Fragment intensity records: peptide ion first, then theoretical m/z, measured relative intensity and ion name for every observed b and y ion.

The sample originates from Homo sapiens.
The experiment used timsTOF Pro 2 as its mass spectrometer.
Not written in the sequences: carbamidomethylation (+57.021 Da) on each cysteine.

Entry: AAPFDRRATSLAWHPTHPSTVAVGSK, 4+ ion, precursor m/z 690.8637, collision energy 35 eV
291.166 = 87 y3
423.240 = 64 y9++
461.272 = 72 y5
590.820 = 71 y12++
659.349 = 100 y13++
748.420 = 57 y8
790.908 = 81 b14++
845.473 = 39 y9
958.487 = 61 b17++
982.532 = 45 y10
986.517 = 37 b9

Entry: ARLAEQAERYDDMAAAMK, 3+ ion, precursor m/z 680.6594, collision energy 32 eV
278.153 = 38 y2
349.190 = 9 y3
420.228 = 26 y4
491.265 = 18 y5
513.278 = 26 b9++
541.309 = 20 b5
586.265 = 26 y10++
622.305 = 15 y6
652.323 = 25 b11++
669.368 = 17 b6
709.837 = 24 b12++
740.405 = 17 b7
750.334 = 15 y13++
775.357 = 27 b13++
810.875 = 25 b14++
846.394 = 33 b15++
852.359 = 21 y8
869.448 = 15 b8
881.912 = 100 b16++
906.916 = 29 y16++
947.433 = 32 b17++
1015.422 = 20 y9
1025.549 = 6 b9

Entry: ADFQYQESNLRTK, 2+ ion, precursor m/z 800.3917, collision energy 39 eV
334.140 = 80 b3
404.262 = 47 y3
462.198 = 58 b4
625.262 = 86 b5
631.389 = 27 y5
718.421 = 100 y6
753.320 = 44 b6
847.463 = 42 y7
882.363 = 36 b7
975.522 = 74 y8
1138.585 = 41 y9
1266.644 = 28 y10
1352.623 = 55 b11